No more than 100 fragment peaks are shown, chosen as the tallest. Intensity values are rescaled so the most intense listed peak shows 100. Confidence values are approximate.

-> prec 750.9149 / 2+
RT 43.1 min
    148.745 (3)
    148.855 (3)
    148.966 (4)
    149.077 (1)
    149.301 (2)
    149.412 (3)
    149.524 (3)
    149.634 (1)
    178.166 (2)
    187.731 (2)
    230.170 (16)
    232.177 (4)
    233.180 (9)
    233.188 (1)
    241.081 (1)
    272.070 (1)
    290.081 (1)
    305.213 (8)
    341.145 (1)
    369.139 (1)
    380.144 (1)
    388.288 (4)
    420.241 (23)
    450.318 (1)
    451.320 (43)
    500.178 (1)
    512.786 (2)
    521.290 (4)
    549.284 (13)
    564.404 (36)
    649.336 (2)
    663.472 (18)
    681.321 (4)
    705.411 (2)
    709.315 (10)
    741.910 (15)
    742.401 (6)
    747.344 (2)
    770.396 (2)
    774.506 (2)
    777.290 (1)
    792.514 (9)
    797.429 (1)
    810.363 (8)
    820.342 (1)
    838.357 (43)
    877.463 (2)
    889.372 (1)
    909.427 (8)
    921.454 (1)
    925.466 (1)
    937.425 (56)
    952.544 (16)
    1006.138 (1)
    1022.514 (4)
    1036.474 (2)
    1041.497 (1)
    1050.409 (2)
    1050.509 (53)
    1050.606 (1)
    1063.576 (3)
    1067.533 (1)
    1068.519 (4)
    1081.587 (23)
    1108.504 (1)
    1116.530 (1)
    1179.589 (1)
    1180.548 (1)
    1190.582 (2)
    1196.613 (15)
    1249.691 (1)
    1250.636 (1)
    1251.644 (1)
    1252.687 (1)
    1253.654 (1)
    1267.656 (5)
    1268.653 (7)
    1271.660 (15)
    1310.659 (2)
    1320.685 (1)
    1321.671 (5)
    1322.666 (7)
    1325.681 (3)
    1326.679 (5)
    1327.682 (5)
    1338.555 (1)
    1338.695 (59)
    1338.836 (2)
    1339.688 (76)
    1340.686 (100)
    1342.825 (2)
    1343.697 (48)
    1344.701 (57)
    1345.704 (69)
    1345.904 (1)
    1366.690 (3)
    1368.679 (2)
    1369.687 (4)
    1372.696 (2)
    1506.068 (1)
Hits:
1. (tmtpro)-DEC(cam)EVLK(tmtpro) | very strong, 99%
Calculated monoisotopic mass: 1499.8151 Da
Error: +0.1 ppm
Explained intensity: 40%
Bond coverage: 6 of 6
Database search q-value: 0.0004
Organism: Mus musculus
Neutral mass: 1499.815 Da
Annotated peaks: cleaved tag = 305.21, b1+ = 420.24, y1+ = 451.32, a2+ = 521.29, b2+ = 549.28, y2+ = 564.40, y3+ = 663.47, a3+ = 681.32, b3+ = 709.32, precursor-H2O++ = 741.91, precursor-NH3++ = 742.40, y4-H2O+ = 774.51, y4+ = 792.51, a4+ = 810.36, b4-H2O+ = 820.34, b4+ = 838.36, a5+ = 909.43, b5+ = 937.43, y5+ = 952.54, a6+ = 1022.51, b6+ = 1050.51, y6-H2O+ = 1063.58, y6+ = 1081.59

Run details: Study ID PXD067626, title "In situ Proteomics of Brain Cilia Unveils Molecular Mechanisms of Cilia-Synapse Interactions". Sample: Mus musculus. Sample details: extract: streptavidin-enriched biotinylated proteins; fraction: fraction 1. The digest was prepared with trypsin. Ions fragmented via HCD.